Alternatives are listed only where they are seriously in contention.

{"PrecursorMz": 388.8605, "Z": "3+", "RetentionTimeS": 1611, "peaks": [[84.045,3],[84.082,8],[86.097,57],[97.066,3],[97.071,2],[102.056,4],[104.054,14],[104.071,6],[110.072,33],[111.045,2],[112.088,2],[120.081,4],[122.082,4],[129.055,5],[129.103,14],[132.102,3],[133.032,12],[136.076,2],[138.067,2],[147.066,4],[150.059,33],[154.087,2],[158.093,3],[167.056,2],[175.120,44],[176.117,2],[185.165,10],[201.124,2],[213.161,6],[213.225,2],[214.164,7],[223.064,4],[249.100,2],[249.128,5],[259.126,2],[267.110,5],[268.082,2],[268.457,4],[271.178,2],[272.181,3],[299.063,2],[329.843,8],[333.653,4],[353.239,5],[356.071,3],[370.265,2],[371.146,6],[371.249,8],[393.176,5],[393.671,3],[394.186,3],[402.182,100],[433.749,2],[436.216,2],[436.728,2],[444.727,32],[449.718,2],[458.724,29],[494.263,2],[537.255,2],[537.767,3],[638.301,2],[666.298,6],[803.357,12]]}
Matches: {"HENREHLVM": "99%"}
PTMs: none | Calculated mass: 1163.5506 Da | Mass error: +7.8 ppm | Explained intensity: 59% | Bonds covered: 6 of 8 | From protein: Dual specificity protein kinase CLK3 (CLK3, P49761) | Taxon: Homo sapiens | Precursor neutral mass: 1163.560 Da | Order not fixed by the main ion series: H1-E2, N3-R4
Assignments:
E-H2O immonium: 84.045
L/I immonium: 86.097
E immonium: 102.056
M immonium: 104.054
H immonium: 110.072
R-NH3 immonium: 112.088
y1: 150.059
LV-CO internal: 185.165
LV internal: 213.161
b2-H2O: 249.100
y2: 249.128
b2: 267.110
b5++: 333.653
b6-H2O++: 393.176
b6-NH3++: 393.671
b6++: 402.182
b7-H2O++: 449.718
b7++: 458.724
b4: 537.255
a5: 638.301
b5: 666.298
b6: 803.357

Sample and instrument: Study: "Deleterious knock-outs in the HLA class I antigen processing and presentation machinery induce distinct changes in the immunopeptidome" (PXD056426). Species of origin: Homo sapiens. The sample: strain: HAP1; material: cultured cells; extract: HLA class I immunopeptides (W6/32 immunoprecipitation). The peptides under study were measured in the absence of a protease digestion step. Which instrument and fragmentation? Q Exactive HF and HCD.